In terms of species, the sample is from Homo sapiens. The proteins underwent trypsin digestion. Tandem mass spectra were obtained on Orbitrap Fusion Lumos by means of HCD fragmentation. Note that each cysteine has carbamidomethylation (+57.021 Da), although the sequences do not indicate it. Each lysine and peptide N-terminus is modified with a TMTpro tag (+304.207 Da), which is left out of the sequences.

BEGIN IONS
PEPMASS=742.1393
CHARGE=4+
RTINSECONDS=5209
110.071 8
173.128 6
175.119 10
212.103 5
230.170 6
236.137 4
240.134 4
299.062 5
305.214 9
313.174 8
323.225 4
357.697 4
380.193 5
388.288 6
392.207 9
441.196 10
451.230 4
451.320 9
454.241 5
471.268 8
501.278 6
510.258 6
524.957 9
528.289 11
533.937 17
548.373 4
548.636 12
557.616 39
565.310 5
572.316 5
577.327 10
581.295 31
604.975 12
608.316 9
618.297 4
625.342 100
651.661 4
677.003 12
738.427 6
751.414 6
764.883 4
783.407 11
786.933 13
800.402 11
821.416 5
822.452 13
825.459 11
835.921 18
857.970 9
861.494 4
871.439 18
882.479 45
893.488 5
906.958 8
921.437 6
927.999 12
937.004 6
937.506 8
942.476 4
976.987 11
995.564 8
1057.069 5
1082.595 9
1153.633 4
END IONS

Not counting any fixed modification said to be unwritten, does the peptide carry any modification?
Yes. Modification(s): phosphorylation on S5.

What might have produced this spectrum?
GSQHS[Phospho]PTRPPVAAAAASLGSLPGPGAAR (0.99)

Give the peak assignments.
625.34	y7
882.48	y10
557.62	b13 3+
581.30	b14 3+
835.92	b13 2+
871.44	b14 2+
533.94	b12 3+
786.93	b13-H3PO4 2+
822.45	b14-H3PO4 2+
604.98	b15 3+
825.46	y9
800.40	b12 2+
976.99	b17-H2O 2+
783.41	b5-H3PO4
528.29	y6
441.20	b5 2+
175.12	y1
577.33	b3
857.97	b15-H3PO4 2+
608.32	y7-NH3
305.21	cleaved tag
1082.60	y12
392.21	b5-H3PO4 2+
471.27	y5
110.07	imm(H)
995.56	y11
937.51	b17-H3PO4 2+ isotope
313.17	y7 2+
906.96	b15 2+
738.43	y8
937.00	b17-H3PO4 2+
510.26	b11 3+
751.41	b12-H3PO4 2+
380.19	internal PGPGA
893.49	b16-H3PO4 2+
454.24	y5-NH3
212.10	internal GPG
618.30	b8 2+
942.48	b16 2+
236.14	y5 2+
357.70	b4 2+
1153.63	y13
451.23	internal PGPGAA
764.88	b11 2+